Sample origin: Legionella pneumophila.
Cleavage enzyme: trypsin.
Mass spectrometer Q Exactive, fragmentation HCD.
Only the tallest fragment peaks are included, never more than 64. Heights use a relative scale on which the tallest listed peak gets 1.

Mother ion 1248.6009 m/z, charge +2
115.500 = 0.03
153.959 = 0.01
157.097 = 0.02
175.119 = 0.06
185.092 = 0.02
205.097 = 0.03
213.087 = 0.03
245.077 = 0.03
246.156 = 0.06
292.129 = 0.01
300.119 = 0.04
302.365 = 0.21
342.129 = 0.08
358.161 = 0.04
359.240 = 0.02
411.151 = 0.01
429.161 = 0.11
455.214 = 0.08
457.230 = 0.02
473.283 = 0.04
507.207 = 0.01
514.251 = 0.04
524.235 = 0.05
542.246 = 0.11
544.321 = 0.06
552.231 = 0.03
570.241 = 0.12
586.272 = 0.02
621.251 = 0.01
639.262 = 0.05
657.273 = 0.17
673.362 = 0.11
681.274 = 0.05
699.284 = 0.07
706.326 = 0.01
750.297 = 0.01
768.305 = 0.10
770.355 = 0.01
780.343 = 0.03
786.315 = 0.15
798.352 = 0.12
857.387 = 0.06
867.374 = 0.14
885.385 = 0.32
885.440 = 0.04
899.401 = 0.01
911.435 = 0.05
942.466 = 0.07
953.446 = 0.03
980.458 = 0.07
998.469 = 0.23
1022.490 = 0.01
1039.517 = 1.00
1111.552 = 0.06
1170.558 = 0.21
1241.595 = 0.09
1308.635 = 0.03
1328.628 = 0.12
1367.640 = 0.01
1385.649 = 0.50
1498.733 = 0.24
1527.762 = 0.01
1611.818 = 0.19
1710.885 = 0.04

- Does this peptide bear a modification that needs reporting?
  Nope.

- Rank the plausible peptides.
  SPDELDEVIIGSAMPGPDEANIAR - 99%

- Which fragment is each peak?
  a2 = 157.10; y1 = 175.12; b2 = 185.09; int. PD = 213.09; int. DE = 245.08; y2 = 246.16; b3 = 300.12; int. PDE = 342.13; int. DEL = 358.16; y3 = 359.24; b4-H2O = 411.15; b4 = 429.16; int. PDEL = 455.21; int. LDEV = 457.23; y4 = 473.28; a5 = 514.25; b5-H2O = 524.24; b5 = 542.25; y5 = 544.32; int. PDELD = 570.24; b6-H2O = 639.26; b6 = 657.27; y6 = 673.36; int. PDELDE = 699.28; b7-H2O = 768.31; b7 = 786.32; a8 = 857.39; b8-H2O = 867.37; b8 = 885.39; y8 = 885.44; y9 = 942.47; b9-H2O = 980.46; b9 = 998.47; y10-NH3 = 1022.49; y10 = 1039.52; b10 = 1111.55; y11 = 1170.56; y12 = 1241.60; b13-H2O = 1308.64; y13 = 1328.63; y14-H2O = 1367.64; y14 = 1385.65; y15 = 1498.73; y16 = 1611.82; y17 = 1710.89

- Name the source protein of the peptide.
  Acetyl-CoA C-acetyltransferase (JBJ86_02875, A0AAN5PHP2), residues 51 to 74; it is shared, with other genes numbering 5.

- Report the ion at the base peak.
  At m/z 1039.517: y10, corresponding to the last 10 residues (PGPDEANIAR), charge 1+.